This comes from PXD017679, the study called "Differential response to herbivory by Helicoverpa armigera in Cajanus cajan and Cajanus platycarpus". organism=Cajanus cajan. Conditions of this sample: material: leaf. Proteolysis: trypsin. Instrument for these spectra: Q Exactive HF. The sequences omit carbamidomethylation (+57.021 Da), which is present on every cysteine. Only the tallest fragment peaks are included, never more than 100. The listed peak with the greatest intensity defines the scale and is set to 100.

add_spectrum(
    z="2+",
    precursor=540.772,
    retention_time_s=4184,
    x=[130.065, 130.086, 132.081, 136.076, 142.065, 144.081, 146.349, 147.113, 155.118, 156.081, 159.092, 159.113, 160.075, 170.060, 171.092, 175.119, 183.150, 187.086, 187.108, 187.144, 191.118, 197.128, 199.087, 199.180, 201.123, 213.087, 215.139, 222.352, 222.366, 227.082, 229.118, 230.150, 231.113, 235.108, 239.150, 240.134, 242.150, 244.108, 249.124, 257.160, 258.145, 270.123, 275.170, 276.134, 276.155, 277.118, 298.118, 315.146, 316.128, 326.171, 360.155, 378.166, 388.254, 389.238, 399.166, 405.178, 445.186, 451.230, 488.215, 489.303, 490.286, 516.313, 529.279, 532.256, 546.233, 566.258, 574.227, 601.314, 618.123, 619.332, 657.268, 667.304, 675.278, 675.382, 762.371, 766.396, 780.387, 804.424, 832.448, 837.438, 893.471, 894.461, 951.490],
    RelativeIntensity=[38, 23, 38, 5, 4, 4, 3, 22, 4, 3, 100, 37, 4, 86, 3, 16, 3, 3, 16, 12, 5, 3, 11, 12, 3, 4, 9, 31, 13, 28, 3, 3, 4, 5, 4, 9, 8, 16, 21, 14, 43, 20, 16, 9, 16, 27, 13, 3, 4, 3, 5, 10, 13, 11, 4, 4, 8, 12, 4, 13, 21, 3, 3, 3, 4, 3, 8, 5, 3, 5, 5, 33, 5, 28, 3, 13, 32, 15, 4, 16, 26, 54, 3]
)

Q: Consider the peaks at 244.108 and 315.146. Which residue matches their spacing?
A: Between the peaks lies a gap of 71.038, matching alanine (A), for which the residue mass is 71.037.

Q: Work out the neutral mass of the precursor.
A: 1079.529 Da, which is the difference m/z − 1.00728 multiplied by 2.

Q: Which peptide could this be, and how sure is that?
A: WGAFETLEK [99%]

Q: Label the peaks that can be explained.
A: y1-NH3 at 130.09, y1 at 147.11, Imm-W at 159.09, b2 at 244.11, y2-H2O at 258.15, int. GAF at 276.13, y2 at 276.16, b3 at 315.15, int. FET-H2O at 360.16, int. FET at 378.17, y3 at 389.24, int. GAFE at 405.18, y4 at 490.29, precursor-NH3²⁺ at 532.26, y5-H2O at 601.31, y5 at 619.33, y6 at 766.40, y7 at 837.44, y8 at 894.46
Probable second peptide in the scan: SVILTDFER (2+, m/z 540.29): y1 at 175.12, b2 at 187.11, y3 at 451.23, y4 at 566.26, y5 at 667.30, y6 at 780.39, y7 at 893.47